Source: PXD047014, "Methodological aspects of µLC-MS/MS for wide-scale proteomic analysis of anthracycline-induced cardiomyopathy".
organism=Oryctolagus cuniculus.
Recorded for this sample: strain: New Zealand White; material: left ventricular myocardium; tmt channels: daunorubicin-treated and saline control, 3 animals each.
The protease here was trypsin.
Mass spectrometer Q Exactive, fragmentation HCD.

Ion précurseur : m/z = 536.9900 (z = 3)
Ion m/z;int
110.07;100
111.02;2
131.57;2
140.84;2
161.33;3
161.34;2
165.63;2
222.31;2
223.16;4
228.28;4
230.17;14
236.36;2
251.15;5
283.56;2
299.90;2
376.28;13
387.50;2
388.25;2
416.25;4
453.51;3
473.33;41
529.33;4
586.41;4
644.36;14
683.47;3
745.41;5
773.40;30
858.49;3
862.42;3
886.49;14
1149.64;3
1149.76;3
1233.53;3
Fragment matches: 376.28: y1 +K[+229.1629] | 473.33: y2 +P | 586.41: y3 +L | 416.25: b1 +[+229.1629]-W | 529.33: b2 +I | 644.36: b3 +D | 773.40: b4 +E | 886.49: b5 +L | 388.25: a1 | 745.41: a4 | 858.49: a5 | 223.16: internal LH-CO | 251.15: internal LH | 110.07: imm(H) | 230.17: intact tag
Putative peptide: [+229.1629]-WIDELHLPK[+229.1629]
Confidence in the match: 99%
Alternative assignments: none
PTMs: a TMT 6/10/11-plex tag on the N-terminus and a TMT 6/10/11-plex tag on K9 | Calculated monoisotopic mass: 1607.9441 Da | Source protein: Serpin family A member 3 (SERPINA3, G1TM88) | Protein positions: 303-311 | Observed mass: 1607.948 Da | Order not shown by the fragments: none